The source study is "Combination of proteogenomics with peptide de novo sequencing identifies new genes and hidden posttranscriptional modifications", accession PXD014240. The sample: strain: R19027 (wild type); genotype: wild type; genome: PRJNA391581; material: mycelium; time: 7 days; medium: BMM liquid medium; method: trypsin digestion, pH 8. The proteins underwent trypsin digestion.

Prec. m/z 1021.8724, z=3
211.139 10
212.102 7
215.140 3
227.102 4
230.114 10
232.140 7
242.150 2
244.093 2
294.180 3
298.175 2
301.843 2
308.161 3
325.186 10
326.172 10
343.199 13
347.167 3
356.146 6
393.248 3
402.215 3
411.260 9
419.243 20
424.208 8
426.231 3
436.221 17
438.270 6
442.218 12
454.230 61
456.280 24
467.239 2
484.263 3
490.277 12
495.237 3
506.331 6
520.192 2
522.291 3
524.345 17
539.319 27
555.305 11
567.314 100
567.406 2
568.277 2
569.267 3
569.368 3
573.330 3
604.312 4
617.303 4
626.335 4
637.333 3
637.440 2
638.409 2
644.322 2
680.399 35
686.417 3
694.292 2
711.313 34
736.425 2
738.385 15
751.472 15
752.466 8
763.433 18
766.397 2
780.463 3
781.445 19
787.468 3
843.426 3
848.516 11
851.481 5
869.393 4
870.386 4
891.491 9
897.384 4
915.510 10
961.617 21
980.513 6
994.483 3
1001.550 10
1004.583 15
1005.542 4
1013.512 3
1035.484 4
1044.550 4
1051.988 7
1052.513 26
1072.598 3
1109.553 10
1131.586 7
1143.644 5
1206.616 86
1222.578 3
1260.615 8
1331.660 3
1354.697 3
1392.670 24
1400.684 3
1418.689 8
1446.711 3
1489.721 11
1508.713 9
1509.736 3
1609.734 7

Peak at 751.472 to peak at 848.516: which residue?
A gap of 97.044 fits proline (P), residue mass 97.053.

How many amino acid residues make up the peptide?
Residue count: 26.

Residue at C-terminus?
Arginine, i.e. R.

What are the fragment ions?
419.243: y3 | 490.277: y4 | 738.385: y6 | 851.481: y7 | 980.513: y8 | 1109.553: y9 | 1206.616: y10 | 1392.670: y11 | 1051.988: y17^2+ | 524.345: b5 | 637.440: b6 | 751.472: b7 | 848.516: b8 | 961.617: b9 | 402.215: y3-NH3 | 1489.721: y12-H2O | 994.483: y16-H2O^2+ | 506.331: b5-H2O | 325.186: internal-INP | 356.146: internal-PEE | 411.260: internal-PITV | 438.270: internal-INPI | 495.237: internal-PPNW | 711.313: internal-PPNWTD

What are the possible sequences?
LPITVINPIPPNWTDWPEEITFAPFR
Match probability: 0.99
Lower-ranked matches: n/a

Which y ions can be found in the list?
y3, y4, y6, y7, y8, y9, y10, y11 and y17.

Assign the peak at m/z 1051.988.
At m/z 1051.988: y17^2+, corresponding to the last 17 residues (PPNWTDWPEEITFAPFR), charge 2+.

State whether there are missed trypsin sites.
It has none.

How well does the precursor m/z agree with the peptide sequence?
We calculate m/z 1021.8708, so the error is +1.6 ppm.